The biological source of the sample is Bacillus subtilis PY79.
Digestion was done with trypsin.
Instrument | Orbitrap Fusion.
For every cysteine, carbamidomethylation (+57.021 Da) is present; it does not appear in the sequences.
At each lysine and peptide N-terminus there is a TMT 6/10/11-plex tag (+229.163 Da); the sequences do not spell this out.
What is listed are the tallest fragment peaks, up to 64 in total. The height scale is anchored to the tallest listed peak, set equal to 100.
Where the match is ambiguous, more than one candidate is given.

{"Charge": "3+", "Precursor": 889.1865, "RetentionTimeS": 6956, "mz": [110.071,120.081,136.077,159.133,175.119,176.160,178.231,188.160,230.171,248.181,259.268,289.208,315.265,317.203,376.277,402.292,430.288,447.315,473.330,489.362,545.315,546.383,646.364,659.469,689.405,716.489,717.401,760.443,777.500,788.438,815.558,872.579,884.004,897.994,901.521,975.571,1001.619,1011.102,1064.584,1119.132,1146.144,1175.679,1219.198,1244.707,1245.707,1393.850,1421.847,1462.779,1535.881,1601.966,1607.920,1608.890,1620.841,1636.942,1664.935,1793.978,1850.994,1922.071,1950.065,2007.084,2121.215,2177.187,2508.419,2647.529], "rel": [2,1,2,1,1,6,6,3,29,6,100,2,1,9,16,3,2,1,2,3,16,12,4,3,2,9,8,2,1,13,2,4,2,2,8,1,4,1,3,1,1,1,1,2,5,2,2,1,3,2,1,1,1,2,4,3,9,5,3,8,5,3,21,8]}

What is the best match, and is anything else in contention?
1) SIDTAAIYKNEEGVGIGIK	0.99

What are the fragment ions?
immonium Y: 136.077
whole tag: 230.171
a1: 289.208
b1: 317.203
y1: 376.277
a2: 402.292
b2: 430.288
y2: 489.362
b3: 545.315
y3: 546.383
b4: 646.364
y4: 659.469
a5: 689.405
y5: 716.489
b5: 717.401
a6: 760.443
b6: 788.438
y6: 815.558
y7: 872.579
b7: 901.521
y8: 1001.619
b8: 1064.584
y10: 1244.707
a9: 1393.850
b9: 1421.847
b10: 1535.881
y11: 1601.966
a11: 1636.942
b11: 1664.935
b12: 1793.978
b13: 1850.994
a14: 1922.071
b14: 1950.065
b15: 2007.084
b17: 2177.187

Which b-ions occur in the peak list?
b1, b2, b3, b4, b5, b6, b7, b8, b9, b10, b11, b12, b13, b14, b15 and b17.

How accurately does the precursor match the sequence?
The calculated m/z comes out at 889.1842, for an error of +2.6 ppm.

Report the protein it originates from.
Glyoxal reductase (yvgN, O32210), residues 47 to 65.